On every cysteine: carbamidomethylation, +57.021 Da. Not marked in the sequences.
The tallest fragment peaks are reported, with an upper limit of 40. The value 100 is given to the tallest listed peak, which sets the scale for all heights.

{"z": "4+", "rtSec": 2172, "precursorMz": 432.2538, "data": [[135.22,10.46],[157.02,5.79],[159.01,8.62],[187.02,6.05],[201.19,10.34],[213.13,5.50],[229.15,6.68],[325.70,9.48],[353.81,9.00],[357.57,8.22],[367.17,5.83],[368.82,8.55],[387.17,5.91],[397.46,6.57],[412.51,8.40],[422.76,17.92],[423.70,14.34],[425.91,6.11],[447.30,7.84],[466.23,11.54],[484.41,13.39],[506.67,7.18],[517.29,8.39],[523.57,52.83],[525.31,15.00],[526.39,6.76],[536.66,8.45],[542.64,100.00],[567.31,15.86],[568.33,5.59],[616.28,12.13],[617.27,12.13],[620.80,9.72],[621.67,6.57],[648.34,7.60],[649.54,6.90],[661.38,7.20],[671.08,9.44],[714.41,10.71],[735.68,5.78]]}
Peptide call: TGVEVGK(+6)PTHFTVLTK(+6) - 0.99
Chemical formula: C66[13C]12H128N20O23 | Precursor error: -0.2 ppm | Bond coverage: 8 of 15
Identified fragments: y15+++ (542.64) | y14+++ (523.57) | y5 (567.31) | y4 (466.23) | y6 (714.41) | y11++ (620.80) | b2 (159.01) | y12-H2O++ (661.38) | b10++ (506.67) | b4 (387.17) | y3 (367.17) | y5 iso1 (568.33)

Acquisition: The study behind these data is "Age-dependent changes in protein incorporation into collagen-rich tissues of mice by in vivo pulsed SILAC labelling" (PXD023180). Origin (species): Mus musculus. Sample conditions: treatment: pulsed SILAC heavy lysine diet. The digestion used trypsin. Acquired with CID fragmentation. MS2 resolution: low (0.5 m/z tolerance).